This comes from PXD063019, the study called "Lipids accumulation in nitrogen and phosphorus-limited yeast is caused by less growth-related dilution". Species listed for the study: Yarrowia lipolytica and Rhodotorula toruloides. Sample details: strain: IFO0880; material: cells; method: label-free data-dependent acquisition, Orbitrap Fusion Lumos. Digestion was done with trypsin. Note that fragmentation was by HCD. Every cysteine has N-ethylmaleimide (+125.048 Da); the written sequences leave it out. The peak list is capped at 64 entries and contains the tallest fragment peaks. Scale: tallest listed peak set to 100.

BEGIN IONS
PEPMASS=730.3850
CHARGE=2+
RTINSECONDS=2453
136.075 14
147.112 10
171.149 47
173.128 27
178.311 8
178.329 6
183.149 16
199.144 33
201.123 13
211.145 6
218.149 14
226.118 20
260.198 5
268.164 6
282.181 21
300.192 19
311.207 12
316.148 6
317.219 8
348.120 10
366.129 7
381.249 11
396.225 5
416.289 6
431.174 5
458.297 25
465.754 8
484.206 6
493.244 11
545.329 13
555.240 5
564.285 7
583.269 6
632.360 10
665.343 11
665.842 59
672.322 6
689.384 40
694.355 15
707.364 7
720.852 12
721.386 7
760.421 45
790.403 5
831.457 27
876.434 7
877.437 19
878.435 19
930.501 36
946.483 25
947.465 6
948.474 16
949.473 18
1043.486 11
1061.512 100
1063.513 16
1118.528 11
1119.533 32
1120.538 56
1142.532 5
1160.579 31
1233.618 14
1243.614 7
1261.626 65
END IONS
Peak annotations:
y(1) +K 147.112
y(2) +I 260.198
y(4) +PT 458.297
y(5) +S 545.329
y(6) +S 632.360
y(7) +G 689.384
y(8) +A 760.421
y(9) +A 831.457
y(10) +D 946.483
y(11) +D 1061.512
y(12) +V 1160.579
y(13) +T 1261.626
b(2) +VV 199.144
b(3) +T 300.192
y(13)-H2O 1243.614
b(3)-H2O 282.181
b(4)-H2O 381.249
a(2) 171.149
parent-H2O^2 721.386
VT-CO internal 173.128
VT internal 201.123
TVD internal 316.148
TVDD internal 431.174
Possible sequences: {"VVTVDDAAGSSPTIK": "99%"}
Chemical formula: C62H106N16O24
Calculated monoisotopic mass: 1458.7566 Da
Precursor mass error: -0.8 ppm
Intensity explained: 51%
Cleavages seen: 12 of 14
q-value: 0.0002
Order not fixed by the main ion series: P12-T13
Likely co-fragmented peptide: AGPLGNASEDEVVAK, 2+, precursor 728.87. Ions: y(2) 218.149, b(3) 226.118, y(3) 317.219, b(5) 396.225, y(4) 416.289, y(8) 876.434, y(9) 947.465, y(11) 1118.528